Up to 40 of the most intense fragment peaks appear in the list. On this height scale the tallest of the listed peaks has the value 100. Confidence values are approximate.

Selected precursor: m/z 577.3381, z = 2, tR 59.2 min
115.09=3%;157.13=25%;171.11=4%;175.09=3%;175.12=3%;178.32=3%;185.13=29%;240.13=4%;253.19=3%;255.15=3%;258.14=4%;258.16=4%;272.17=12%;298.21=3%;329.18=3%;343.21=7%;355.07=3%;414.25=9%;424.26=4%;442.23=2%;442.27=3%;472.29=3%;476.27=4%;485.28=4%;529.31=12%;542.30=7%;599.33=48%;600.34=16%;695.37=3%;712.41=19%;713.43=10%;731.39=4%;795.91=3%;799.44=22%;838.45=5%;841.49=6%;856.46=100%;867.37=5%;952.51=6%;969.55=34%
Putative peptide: ALLGSLGQAAPR - 50%; or ALIGSLGQAAPR - 50%
The I/L forms fit the peaks equally well.
Fragment annotation for the leading candidate: 175.12 -> y1, 272.17 -> y2, 343.21 -> y3, 414.25 -> y4, 542.30 -> y5, 599.33 -> y6, 712.41 -> y7, 799.44 -> y8, 856.46 -> y9, 969.55 -> y10, 485.28 -> y10²⁺, 185.13 -> b2, 298.21 -> b3, 442.27 -> b5, 255.15 -> y2-NH3, 838.45 -> y9-H2O, 952.51 -> y10-NH3, 476.27 -> y10-H2O²⁺, 424.26 -> b5-H2O, 157.13 -> a2, 171.11 -> LG internal, 240.13 -> AAP internal, 258.14 -> LGS internal
Probable co-eluting peptide: LAEQLAGPLSR [z=2] - 442.23 -> b4, 472.29 -> y4, 529.31 -> y5, 600.34 -> y6, 713.43 -> y7, 841.49 -> y8

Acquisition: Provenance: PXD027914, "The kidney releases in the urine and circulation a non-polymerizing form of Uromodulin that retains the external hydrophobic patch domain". Sample details: organism: Homo sapiens; method: Orbitrap Fusion Lumos, trypsin digest, EThcD. Proteins were digested with trypsin. Fragmentation method: HCD.